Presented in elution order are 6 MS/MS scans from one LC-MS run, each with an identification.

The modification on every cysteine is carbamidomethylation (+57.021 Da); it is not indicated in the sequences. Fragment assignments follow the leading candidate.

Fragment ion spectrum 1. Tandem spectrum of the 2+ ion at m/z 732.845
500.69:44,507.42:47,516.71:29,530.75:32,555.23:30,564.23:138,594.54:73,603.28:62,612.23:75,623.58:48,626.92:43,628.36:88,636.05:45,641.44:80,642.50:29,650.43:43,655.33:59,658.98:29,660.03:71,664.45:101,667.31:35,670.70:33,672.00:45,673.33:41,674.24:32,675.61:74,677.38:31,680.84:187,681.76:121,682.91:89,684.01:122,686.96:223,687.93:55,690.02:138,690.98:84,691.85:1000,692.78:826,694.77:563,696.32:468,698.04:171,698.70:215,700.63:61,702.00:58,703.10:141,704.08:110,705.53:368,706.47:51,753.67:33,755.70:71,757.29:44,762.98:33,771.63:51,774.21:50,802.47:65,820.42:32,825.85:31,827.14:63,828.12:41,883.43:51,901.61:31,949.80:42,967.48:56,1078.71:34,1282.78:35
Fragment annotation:
564.23,y_5
628.36,b_5-17
802.47,y_7-18
820.42,y_7
883.43,b_7-18
901.61,b_7
967.48,y_8
Top candidate: QIQQM(+15.99)QKPETAM(+15.99)
Match confidence: 99%
Chemical formula: C59H101N17O22S2
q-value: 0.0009
Neutral mass: 1463.675 Da

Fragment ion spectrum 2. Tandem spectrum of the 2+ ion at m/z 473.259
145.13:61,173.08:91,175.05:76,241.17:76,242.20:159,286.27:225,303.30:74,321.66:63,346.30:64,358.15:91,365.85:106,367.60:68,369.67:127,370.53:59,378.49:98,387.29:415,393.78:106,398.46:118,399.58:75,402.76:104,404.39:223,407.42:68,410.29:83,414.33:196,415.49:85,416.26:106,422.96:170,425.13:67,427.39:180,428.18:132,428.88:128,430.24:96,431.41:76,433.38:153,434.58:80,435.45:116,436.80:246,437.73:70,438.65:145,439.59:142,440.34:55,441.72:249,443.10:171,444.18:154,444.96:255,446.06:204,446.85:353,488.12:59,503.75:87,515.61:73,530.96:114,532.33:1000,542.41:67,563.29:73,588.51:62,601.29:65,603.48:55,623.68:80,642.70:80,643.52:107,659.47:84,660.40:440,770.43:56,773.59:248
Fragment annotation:
145.13,a_2
173.08,b_2
175.05,y_1
286.27,b_3
303.30,y_2
387.29,y_7^2 or y_3-17
404.39,y_3
414.33,b_4
422.96,y_8^2
532.33,y_5
542.41,b_6
643.52,b_7
660.40,y_6
773.59,y_7
Top candidate: TALQGATQR
Match confidence: 99%
Chemical formula: C38H68N14O14
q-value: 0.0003
Neutral mass: 944.503 Da

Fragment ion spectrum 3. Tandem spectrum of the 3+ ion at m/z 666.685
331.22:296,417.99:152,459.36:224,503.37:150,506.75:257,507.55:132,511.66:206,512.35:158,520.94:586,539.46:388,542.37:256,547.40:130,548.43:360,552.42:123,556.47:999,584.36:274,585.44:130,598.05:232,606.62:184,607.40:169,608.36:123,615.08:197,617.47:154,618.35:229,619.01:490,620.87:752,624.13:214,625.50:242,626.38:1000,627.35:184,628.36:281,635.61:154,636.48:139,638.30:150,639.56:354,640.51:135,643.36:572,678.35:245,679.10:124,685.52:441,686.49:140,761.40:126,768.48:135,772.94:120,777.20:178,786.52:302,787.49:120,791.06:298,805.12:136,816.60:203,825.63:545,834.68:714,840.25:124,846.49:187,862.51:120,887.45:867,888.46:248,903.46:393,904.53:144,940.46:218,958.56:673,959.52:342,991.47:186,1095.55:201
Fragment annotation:
331.22,y_3
520.94,b_9^2
547.40,b_10-18^2
548.43,y_11^2
556.47,b_10^2
626.38,b_6-17
627.35,b_6-17 M+1
628.36,y_6
643.36,b_6
678.35,y_13^2
685.52,y_7
686.49,y_7 M+1
768.48,y_8-18
786.52,y_8
787.49,y_8 M+1
791.06,b_15^2
825.63,b_16-18^2
834.68,b_16^2
887.45,y_9
888.46,y_9 M+1
903.46,b_8
904.53,b_8 M+1
958.56,y_10
959.52,y_10 M+1
1095.55,y_11
Top candidate: VKGRSDPYHATTGPLSPSK
Match confidence: 99%
Chemical formula: C87H140N26O28
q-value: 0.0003
Neutral mass: 1997.033 Da

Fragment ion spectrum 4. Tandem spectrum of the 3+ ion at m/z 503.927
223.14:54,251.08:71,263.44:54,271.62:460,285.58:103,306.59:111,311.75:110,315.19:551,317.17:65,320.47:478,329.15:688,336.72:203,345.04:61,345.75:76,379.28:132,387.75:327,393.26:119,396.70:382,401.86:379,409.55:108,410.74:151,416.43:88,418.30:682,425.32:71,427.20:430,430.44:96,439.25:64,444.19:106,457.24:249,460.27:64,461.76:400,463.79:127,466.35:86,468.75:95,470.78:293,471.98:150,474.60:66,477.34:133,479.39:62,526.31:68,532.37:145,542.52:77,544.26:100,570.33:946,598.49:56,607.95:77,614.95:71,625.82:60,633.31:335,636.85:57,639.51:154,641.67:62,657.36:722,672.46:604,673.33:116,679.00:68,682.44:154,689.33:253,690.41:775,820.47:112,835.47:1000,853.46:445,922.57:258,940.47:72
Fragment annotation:
285.58,b_5^2
315.19,a_3
317.17,y_6^2
329.15,b_6^2
336.72,y_7-18^2
345.75,y_7^2
401.86,b_7-18^2
410.74,b_7^2
418.30,y_4
427.20,y_8^2
430.44,b_8-18^2
457.24,b_4
470.78,y_9^2
532.37,y_5
570.33,b_5
625.82,b_12^2
633.31,y_6
657.36,b_6
682.44,b_13^2
690.41,y_7
820.47,b_7
853.46,y_8
940.47,y_9
Top candidate: ARDNISYGTNSALK
Match confidence: 99%
Chemical formula: C63H104N20O23
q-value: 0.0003
Neutral mass: 1508.759 Da

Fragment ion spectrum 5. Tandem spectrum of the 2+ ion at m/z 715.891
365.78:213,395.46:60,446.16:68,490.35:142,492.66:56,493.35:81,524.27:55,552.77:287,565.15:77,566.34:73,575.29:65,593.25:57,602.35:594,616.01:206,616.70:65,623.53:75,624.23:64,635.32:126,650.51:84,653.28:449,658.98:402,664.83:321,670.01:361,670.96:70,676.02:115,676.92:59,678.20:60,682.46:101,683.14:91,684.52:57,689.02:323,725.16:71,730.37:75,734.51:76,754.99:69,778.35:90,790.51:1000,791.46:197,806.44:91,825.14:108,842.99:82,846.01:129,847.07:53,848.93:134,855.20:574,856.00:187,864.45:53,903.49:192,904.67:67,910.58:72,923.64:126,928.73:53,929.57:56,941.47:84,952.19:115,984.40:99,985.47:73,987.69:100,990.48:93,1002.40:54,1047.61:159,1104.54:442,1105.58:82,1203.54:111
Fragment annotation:
490.35,y_4
524.27,y_9^2
552.77,y_10^2
602.35,y_11^2
623.53,b_7-18
624.23,b_7-17
635.32,y_5-18
650.51,y_12-18^2
653.28,y_5
778.35,b_8
790.51,y_6
791.46,y_6 M+1
903.49,y_7
904.67,y_7 M+1
941.47,b_9
990.48,y_8
1047.61,y_9
1104.54,y_10
1105.58,y_10 M+1
1203.54,y_11
Top candidate: LNVGGSLHYTTLR
Match confidence: 99%
Chemical formula: C63H103N19O19
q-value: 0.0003
Neutral mass: 1429.767 Da

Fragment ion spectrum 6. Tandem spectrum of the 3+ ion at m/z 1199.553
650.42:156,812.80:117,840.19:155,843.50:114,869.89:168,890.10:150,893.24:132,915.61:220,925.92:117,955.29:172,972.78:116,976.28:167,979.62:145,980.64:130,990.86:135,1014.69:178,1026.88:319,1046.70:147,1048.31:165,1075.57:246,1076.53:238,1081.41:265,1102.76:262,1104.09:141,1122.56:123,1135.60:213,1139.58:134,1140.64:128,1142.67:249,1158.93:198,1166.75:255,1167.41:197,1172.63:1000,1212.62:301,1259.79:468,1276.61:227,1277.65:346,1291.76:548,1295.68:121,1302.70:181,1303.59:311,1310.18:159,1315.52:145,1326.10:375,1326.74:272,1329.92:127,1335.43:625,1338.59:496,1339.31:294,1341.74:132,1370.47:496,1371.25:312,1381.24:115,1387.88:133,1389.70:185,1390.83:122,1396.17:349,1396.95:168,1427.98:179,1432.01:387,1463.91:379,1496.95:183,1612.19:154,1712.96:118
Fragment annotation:
955.29,b_16^2
979.62,y_8
1122.56,y_9-17
1139.58,y_9
1142.67,y_19^2
1276.61,y_10
1370.47,y_23^2
1389.70,y_11
1390.83,y_11 M+1
1427.98,y_24^2
Top candidate: EYYSEADASHCIQQILEAVLHCHQM(+15.99)GVVHR
Match confidence: 90%
Chemical formula: C153H234N46O49S3
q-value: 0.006
Neutral mass: 3595.637 Da

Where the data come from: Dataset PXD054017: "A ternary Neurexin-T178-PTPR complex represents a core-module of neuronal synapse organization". The study covers Mus musculus and Rattus norvegicus. Sample conditions: material: brain membrane fraction; treatment: affinity purification with anti-TAFA1; method: Orbitrap Elite, CID top10. The proteins were cleaved with trypsin. The technique used to fragment the peptides was CID. Expect fragment mass errors of up to 0.5 m/z.